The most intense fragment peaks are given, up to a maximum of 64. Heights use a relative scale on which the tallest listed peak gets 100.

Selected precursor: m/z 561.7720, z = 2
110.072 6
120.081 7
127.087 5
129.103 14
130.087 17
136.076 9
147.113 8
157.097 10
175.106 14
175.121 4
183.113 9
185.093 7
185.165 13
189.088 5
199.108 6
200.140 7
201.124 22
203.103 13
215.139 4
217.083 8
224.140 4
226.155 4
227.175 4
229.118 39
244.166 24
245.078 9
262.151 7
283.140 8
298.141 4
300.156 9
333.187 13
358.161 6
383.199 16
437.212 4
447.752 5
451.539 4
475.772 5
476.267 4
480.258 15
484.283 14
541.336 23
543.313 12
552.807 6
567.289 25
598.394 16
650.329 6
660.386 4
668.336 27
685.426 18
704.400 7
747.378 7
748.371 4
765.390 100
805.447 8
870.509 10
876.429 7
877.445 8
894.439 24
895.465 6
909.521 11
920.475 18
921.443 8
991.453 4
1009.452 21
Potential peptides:
1. LDEPTSFASR	0.90
Formula: C48H75N13O18
Theoretical neutral mass: 1121.5353 Da
Precursor error: -5.2 ppm
Protein match: ATP-dependent molecular chaperone HSP82 (HSP82, P02829)
Species: Saccharomyces cerevisiae
Measured neutral mass: 1121.529 Da
Cleavage: one end was not made by the enzyme
Residues whose order the peaks leave open: none
Annotation:
120.081,imm. F
175.121,y1
189.088,TS internal
199.108,PT internal
201.124,a2
217.083,DE-CO internal
229.118,b2
245.078,DE internal
262.151,y2
333.187,y3
358.161,b3
383.199,y7^2
480.258,y4
567.289,y5
650.329,y6-H2O
668.336,y6
747.378,y7-H2O
765.390,y7
876.429,y8-H2O
894.439,y8
991.453,y9-H2O
1009.452,y9

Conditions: Sample organism: Saccharomyces cerevisiae. Conditions of this sample: material: affinity-purified protein complexes from cell lysate; medium: YPD rich medium; time: grown to OD600 1.0; extract: anti-FLAG or IgG bead affinity purification, on-bead trypsin digest. Digestion protease: trypsin. For these measurements the instrument was Q Exactive HF and fragmentation was done by HCD.